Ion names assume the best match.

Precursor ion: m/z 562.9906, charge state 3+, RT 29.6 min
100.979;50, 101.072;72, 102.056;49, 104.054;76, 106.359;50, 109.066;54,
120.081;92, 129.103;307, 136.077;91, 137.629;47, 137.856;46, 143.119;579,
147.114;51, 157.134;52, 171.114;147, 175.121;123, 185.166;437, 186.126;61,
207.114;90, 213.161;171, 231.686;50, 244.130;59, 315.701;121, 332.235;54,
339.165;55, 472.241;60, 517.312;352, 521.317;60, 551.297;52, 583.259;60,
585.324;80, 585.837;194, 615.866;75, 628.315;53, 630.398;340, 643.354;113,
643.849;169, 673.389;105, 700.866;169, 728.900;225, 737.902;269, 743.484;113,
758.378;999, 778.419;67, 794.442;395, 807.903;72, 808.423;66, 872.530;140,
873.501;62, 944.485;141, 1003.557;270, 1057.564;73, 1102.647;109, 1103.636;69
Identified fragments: y1 +K at 147.11, y3 +GK at 332.24, y5 +GQ at 517.31, y6 +L at 630.40, y6(2+) at 315.70, y7 +I at 743.48, y8 +E at 872.53, y9 +M at 1003.56, y10 +V at 1102.65, y11(2+) +K at 615.87, y12(2+) +D at 673.39, y13(2+) +E at 737.90, y14(2+) +L at 794.44, b2 +VL at 213.16, b5 +EDK at 585.32, b8 +VME at 944.49, b9 +I at 1057.56, b10(2+) +L at 585.84, y1-H2O at 129.10, y13-H2O(2+) at 728.90, a2 at 185.17, internal LG-CO at 143.12, internal LG at 171.11, internal GK at 186.13, internal DK at 244.13, internal EDKV at 472.24, imm Q at 101.07, imm E at 102.06, imm M at 104.05
Interpretation: VLEDKVMEILGQGKK - 0.99
PTMs: none
Elemental formula: C74H131N19O23S
Explained intensity: 65%
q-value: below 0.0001
Source protein: Anti-sigma factor antagonist (C3Y92_08855, A0A4P6HQ49)
Residues: 27-41
Observed mass: 1685.950 Da
Order not shown by the fragments: G11-Q12, G13-K14

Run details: Sample details: material: cells; genotype: wild type; treatment: electron donor: methanol; dose: 20 mM; medium: sulfate basal medium with cobalt and vitamin B12; time: mid-exponential phase. Digest: trypsin. Acquisition details: instrument Orbitrap Exploris 480, fragmentation HCD.